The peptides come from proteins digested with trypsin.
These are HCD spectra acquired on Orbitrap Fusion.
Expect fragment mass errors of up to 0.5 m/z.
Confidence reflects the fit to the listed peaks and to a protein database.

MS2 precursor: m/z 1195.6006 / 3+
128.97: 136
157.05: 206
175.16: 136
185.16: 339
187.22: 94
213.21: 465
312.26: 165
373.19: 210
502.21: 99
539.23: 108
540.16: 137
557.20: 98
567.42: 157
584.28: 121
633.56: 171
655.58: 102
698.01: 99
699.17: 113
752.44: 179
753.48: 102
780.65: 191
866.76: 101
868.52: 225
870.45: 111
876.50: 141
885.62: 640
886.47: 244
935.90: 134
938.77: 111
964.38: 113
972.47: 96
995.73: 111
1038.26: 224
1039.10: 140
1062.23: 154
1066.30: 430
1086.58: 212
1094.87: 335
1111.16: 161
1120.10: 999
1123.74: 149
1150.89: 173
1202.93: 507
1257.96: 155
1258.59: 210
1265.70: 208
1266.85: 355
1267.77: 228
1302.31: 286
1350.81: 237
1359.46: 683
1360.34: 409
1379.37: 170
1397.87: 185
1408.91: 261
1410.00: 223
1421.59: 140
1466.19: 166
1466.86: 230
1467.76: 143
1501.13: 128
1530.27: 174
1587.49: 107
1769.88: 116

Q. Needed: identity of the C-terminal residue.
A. Residue: arginine (R).

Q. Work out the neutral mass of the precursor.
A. 3583.780 Da. Working: subtract the proton mass 1.00728 from the m/z, then multiply by 3.

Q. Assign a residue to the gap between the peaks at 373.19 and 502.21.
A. Subtraction gives 129.02, which matches the residue mass of glutamate (E) (129.04).

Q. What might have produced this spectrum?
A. VLVTNGANVNAQSQNGFTPLYMAAQENHLEVVR (near certain, 99%)

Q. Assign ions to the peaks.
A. 175.16 y1; 185.16 a2; 187.22 y3++; 213.21 b2; 312.26 b3; 373.19 y3; 502.21 y4; 567.42 b6-NH3; 584.28 b6; 633.56 y11++; 655.58 b7; 699.17 y12++ or b14++; 752.44 y6; 753.48 y6 M+1; 780.65 y13++; 866.76 y7; 868.52 b9; 885.62 y15++; 935.90 y16++; 995.73 y8; 1038.26 y18++; 1094.87 y19++ or b21++; 1123.74 y9; 1202.93 y21++; 1265.70 y11; 1266.85 y22++; 1302.31 y23++; 1359.46 y24++; 1408.91 y25++; 1466.19 y26++; 1501.13 y27++; 1769.88 y15

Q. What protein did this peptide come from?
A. Ankyrin-3 (Ank3, G5E8K5), residues 108 to 140.

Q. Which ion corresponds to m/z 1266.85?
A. The annotation at m/z 1266.85 is y22++, which stands for the last 22 residues (QSQNGFTPLYMAAQENHLEVVR), charge 2+.

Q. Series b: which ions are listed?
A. b2, b3, b6, b7 and b9.